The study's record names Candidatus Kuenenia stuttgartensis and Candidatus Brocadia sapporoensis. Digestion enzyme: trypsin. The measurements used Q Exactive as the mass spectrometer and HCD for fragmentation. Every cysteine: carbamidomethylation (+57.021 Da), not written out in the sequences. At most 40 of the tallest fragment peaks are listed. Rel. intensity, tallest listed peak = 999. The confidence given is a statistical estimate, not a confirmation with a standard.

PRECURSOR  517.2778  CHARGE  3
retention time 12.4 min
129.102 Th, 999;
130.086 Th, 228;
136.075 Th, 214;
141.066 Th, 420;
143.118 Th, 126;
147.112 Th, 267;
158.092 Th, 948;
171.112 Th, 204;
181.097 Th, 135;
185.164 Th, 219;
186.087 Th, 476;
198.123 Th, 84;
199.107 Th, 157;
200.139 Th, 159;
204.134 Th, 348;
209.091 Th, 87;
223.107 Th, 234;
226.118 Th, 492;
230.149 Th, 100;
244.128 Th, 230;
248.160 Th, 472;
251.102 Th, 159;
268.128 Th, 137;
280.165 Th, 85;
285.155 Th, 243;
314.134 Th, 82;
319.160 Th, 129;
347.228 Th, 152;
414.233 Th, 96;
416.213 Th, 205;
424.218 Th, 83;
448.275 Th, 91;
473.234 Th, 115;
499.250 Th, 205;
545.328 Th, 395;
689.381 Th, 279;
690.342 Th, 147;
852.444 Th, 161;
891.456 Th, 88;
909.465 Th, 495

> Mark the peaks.
- y1, 147.11
- y2, 248.16
- y3, 347.23
- y4, 448.28
- y5, 545.33
- y7, 689.38
- y8, 852.44
- y9, 909.47
- b2, 186.09
- b3, 285.16
- y1-H2O, 129.10
- y1-NH3, 130.09
- y2-H2O, 230.15
- y9-H2O, 891.46
- b3-NH3, 268.13
- a2, 158.09
- AV-CO internal, 143.12
- AV internal, 171.11
- PT-H2O internal, 181.10
- PT internal, 199.11
- DK internal, 244.13
- LDKG internal, 414.23
- immonium Y, 136.08

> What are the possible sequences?
NAVLDKGYGSPTVTK (confident)